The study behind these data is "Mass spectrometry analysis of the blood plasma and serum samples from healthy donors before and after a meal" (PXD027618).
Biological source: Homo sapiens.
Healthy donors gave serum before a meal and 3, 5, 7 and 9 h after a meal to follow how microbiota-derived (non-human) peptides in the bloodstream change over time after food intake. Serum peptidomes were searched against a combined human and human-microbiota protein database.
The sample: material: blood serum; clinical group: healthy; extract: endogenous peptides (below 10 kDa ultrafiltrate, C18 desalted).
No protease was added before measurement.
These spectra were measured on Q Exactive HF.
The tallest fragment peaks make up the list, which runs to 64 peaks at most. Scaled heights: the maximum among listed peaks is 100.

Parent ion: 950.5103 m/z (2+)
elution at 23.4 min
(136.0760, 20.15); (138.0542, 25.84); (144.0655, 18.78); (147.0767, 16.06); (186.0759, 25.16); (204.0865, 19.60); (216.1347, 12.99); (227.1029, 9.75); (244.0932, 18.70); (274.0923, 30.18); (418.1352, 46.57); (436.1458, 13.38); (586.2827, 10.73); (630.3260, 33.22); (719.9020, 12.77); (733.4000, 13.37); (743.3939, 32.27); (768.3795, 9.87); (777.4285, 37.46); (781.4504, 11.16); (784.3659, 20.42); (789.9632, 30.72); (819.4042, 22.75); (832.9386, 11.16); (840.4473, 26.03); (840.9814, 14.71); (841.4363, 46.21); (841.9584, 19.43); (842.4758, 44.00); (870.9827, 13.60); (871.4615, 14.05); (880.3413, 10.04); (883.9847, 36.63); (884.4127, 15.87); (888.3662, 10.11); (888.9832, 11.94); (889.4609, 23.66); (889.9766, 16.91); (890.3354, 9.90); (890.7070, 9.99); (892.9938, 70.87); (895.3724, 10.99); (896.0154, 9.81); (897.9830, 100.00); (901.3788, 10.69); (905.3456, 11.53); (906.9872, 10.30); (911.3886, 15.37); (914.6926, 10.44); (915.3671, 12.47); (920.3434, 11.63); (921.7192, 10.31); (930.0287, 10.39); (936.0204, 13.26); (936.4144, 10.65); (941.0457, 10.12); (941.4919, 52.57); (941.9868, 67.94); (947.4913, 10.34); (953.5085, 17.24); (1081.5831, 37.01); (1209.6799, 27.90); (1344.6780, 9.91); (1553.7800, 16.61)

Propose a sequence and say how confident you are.
DTPELQRIKKTQDQIS
Match confidence: 99%

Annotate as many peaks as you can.
227.1029 = internal PE, 244.0932 = internal QD, 719.9020 = b12++, 777.4285 = b13++, 832.9386 = b14-NH3++, 841.4363 = b14++, 842.4758 = y14++, 883.9847 = y15-H2O++, 888.9832 = b15-H2O++, 889.4609 = b15-NH3++, 892.9938 = y15++, 897.9830 = b15++, 941.4919 = prec-H2O++, 941.9868 = prec-NH3++, 953.5085 = b8+, 1081.5831 = b9+, 1209.6799 = b10+

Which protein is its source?
LIM and SH3 domain protein 1 (LASP1, Q14847), residues 103 to 118.

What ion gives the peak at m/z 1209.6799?
m/z 1209.6799 corresponds to b10+, i.e. the first 10 residues (DTPELQRIKK), charge 1+.

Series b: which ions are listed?
b8, b9, b10, b12, b13, b14 and b15.